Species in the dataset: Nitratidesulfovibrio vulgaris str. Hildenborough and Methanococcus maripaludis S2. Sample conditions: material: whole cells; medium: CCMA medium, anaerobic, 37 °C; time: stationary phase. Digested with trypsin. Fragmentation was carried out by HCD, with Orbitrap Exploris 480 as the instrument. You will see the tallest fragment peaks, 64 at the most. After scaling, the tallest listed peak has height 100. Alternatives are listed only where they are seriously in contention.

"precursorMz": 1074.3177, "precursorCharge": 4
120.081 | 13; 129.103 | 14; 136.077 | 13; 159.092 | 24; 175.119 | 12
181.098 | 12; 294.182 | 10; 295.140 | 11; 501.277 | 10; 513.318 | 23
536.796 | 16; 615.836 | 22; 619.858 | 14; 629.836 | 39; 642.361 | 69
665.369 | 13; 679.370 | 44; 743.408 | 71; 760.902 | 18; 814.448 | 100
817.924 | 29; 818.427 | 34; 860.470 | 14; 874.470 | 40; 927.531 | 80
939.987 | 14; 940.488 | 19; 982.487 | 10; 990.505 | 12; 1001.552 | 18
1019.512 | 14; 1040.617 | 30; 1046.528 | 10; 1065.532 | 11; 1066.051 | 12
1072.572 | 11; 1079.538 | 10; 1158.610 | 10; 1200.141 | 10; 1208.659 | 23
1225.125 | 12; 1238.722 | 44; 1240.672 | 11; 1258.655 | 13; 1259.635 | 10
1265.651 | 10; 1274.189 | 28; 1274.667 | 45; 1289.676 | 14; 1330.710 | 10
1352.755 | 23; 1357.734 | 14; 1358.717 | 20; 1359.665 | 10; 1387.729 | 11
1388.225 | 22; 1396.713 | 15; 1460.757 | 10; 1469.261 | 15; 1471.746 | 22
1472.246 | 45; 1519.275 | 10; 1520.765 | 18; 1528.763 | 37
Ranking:
  LRKDPYLDAWVYNLMTENNIEHLLNPTLIATPEQLR 99%
Modifications: none
Formula: C194H305N51O57S
Source protein: Damage-control phosphatase ARMT1-like metal-binding domain-containing protein (DVU_1887, Q72AV3)
Protein's organism: Nitratidesulfovibrio vulgaris
Observed mass: 4293.242 Da
Residues whose order the peaks leave open: L1-D4, P5-D8, E17-L24, P26-T27, P32-L35
Marked peaks:
y7 814.448
y8 927.531
y6 743.408
y5 642.361
b24²⁺+i 1472.246
b11²⁺ 679.370
y11 1238.722
b14²⁺ 874.470
b10²⁺ 629.836
b25²⁺ 1528.763
b13²⁺+i 818.427
y9 1040.617
b13²⁺ 817.924
y22²⁺ 1274.189
W immonium 159.092
y21²⁺ 1208.659
y12 1352.755
b4 513.318
y24²⁺+i 1388.225
b24²⁺ 1471.746
b15²⁺+i 940.488
b12²⁺ 760.902
b8 1001.552
b9²⁺ 536.796
y25²⁺ 1469.261
y11²⁺ 619.858
b11 1357.734
b15²⁺ 939.987
b25³⁺ 1019.512
b10 1258.655
Y immonium 136.077
y1 175.119
b16²⁺ 990.505
b9 1072.572
b10-H2O 1240.672
y24²⁺ 1387.729
y21-NH3²⁺ 1200.141
y25-NH3²⁺ 1460.757
y23²⁺ 1330.710
y22-NH3²⁺ 1265.651
b8²⁺ 501.277
b17-NH3²⁺ 1046.528